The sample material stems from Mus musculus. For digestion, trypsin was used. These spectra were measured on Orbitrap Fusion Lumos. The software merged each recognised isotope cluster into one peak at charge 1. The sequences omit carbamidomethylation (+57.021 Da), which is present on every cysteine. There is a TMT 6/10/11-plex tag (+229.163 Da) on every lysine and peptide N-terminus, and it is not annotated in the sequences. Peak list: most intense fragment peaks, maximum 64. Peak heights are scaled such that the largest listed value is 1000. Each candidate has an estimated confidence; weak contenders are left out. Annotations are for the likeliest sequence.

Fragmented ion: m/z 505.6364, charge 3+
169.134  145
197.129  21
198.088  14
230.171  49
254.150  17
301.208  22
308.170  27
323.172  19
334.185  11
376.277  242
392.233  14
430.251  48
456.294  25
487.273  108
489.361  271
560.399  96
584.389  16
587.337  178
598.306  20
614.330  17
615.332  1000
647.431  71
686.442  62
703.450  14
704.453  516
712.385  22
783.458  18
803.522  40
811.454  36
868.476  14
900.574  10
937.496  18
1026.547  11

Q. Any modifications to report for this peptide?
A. No modifications to list.

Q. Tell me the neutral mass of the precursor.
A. (m/z − 1.00728) × 3 = 1513.887 Da.

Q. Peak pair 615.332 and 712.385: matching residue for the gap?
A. The interval measures 97.053 and matches proline (P), residue mass 97.053.

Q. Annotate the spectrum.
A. y1 +K 376.277 | y2 +L 489.361 | y3 +A 560.399 | y4 +S 647.431 | y5 +G 704.453 | y6 +V 803.522 | y7 +P 900.574 | b1 +A 301.208 | b2 +E 430.251 | b3 +G 487.273 | b4 +Q 615.332 | b5 +P 712.385 | b6 +V 811.454 | b7 +G 868.476 | b9 +SA 1026.547 | y5-H2O 686.442 | b4-NH3 598.306 | b8-H2O 937.496 | a4 587.337 | a6 783.458 | int PV-CO 169.134 | int PV 197.129 | int PVG 254.150 | tag ion 230.171

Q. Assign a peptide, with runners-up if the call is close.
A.
- AEGQPVGSALK, probability 0.99